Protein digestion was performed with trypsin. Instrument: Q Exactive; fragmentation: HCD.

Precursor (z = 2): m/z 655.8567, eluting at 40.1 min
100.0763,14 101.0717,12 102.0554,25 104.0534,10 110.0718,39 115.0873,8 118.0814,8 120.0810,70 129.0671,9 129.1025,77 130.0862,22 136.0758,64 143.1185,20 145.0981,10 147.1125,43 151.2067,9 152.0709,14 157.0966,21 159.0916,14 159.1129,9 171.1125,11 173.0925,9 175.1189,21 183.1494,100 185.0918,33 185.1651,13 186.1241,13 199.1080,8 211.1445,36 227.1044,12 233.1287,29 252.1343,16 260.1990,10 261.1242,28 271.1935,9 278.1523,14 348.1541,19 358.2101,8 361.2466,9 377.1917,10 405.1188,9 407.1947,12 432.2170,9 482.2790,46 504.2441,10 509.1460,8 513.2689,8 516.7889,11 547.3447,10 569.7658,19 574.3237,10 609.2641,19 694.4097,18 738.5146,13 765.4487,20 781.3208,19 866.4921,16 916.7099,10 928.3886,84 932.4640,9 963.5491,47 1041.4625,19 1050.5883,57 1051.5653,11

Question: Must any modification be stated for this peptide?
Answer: No reportable modification.

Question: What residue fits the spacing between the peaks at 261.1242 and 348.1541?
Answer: It works out to 87.0299, which fits serine (S) (residue mass 87.0320).

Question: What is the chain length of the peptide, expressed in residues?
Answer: 12 residues in total.

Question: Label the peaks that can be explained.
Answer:
  147.1125 y1
  260.1990 y2
  361.2466 y3
  547.3447 y5
  694.4097 y6
  765.4487 y7
  866.4921 y8
  963.5491 y9
  482.2790 y9(2+)
  1050.5883 y10
  574.3237 y11(2+)
  261.1242 b2
  348.1541 b3
  129.1025 y1-18
  130.0862 y1-17
  516.7889 y10-18(2+)
  932.4640 b9-18
  233.1287 a2
  407.1947 internal TAFS
  504.2441 internal PTAFS
  120.0810 F immonium
  136.0758 Y immonium

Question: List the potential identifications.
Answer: YPSPTAFSVTLK
Estimated confidence: confident
Also possible: none close